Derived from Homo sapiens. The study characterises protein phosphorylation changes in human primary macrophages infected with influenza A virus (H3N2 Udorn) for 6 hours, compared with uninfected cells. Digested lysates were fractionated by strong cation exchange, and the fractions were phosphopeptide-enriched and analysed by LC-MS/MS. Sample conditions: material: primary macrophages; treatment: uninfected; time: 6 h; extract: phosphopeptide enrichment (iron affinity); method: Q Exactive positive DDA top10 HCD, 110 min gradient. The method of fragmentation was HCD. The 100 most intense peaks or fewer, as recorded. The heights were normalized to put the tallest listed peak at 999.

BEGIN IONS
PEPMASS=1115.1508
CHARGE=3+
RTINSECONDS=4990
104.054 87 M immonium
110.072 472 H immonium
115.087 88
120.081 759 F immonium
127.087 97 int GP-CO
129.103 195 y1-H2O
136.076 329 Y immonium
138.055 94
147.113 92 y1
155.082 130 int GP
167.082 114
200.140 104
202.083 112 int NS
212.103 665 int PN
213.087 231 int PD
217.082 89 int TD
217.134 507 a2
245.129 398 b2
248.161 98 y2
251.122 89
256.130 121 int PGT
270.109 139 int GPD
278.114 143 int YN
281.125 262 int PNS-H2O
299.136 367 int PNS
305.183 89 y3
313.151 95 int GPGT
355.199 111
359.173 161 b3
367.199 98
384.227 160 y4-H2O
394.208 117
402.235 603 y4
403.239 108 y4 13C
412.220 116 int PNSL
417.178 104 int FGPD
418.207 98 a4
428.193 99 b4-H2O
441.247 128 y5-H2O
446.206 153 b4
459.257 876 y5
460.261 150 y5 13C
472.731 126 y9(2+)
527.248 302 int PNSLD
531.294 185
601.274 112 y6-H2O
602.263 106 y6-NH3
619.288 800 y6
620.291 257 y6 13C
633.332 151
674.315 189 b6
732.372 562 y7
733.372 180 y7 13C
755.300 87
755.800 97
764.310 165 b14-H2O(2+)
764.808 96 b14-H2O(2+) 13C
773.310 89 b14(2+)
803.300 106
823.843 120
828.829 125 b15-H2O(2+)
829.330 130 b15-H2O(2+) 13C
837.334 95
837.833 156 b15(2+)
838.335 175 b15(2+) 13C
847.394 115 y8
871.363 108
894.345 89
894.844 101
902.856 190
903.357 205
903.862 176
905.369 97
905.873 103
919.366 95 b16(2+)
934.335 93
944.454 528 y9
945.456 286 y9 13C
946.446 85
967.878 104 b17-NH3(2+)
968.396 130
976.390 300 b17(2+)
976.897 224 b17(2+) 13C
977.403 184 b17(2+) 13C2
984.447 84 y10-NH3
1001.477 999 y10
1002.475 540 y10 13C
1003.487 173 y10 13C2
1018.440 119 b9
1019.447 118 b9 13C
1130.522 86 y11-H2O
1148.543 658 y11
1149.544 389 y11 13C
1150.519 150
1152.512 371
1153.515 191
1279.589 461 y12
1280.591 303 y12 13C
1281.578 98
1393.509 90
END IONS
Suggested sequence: FPNSLDQTDMHGDSEYNIMFGPDIC(cam)GPGTK
Assignment confidence: secure, 99%
Elemental formula: C143H211N37O50S3; Theoretical neutral mass: 3342.4268 Da; Error: +1.1 ppm; Source protein: Calreticulin (CALR, P27797); Location: 113-142